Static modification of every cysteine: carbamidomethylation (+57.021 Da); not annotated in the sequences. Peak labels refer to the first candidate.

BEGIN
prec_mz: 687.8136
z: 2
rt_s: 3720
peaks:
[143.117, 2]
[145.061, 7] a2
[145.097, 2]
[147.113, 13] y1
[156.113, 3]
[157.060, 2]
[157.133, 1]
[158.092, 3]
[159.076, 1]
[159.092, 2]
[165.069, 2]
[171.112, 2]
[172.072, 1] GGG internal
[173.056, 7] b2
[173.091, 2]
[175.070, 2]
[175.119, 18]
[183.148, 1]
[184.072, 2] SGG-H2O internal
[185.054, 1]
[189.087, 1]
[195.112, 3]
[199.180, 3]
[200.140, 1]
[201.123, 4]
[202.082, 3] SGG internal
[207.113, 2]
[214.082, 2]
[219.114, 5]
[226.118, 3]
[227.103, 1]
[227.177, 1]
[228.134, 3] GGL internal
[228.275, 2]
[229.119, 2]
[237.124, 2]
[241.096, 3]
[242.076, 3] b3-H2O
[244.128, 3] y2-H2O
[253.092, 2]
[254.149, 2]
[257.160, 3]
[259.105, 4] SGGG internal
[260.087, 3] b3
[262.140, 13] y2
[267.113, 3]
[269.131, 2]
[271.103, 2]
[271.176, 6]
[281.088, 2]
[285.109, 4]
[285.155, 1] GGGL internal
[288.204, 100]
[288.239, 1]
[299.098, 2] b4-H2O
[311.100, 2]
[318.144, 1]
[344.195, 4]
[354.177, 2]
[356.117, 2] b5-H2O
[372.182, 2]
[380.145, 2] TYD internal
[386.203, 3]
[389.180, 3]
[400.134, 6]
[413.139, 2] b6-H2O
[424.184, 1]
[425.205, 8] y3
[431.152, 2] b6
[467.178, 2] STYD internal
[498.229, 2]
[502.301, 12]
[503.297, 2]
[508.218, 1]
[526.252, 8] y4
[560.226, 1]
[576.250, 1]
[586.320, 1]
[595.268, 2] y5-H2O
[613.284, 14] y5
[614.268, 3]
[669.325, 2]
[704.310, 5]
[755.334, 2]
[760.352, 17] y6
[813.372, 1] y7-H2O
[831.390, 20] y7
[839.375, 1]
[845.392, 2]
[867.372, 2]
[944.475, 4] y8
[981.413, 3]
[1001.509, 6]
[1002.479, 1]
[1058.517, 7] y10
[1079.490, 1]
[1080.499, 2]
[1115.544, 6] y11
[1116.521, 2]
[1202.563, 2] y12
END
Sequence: GDSGGGLAFSTYDK
Est. probability: 0.99
Modifications: none | Chemical formula: C59H87N15O23 | Theoretical neutral mass: 1373.6099 Da | Precursor error: +2.0 ppm | Share of listed intensity explained: 37% | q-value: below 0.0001 | Stretches of unproven order: G1-D2

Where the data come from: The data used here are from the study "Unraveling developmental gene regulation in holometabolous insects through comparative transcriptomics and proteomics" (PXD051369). Derived from Bombyx mori. Sample details: material: whole animal; time: pupa, day 3 post-pupation; stage: pupa. Enzyme used for proteolysis: trypsin. Tandem mass spectra were obtained on Orbitrap Exploris 480 by means of HCD fragmentation.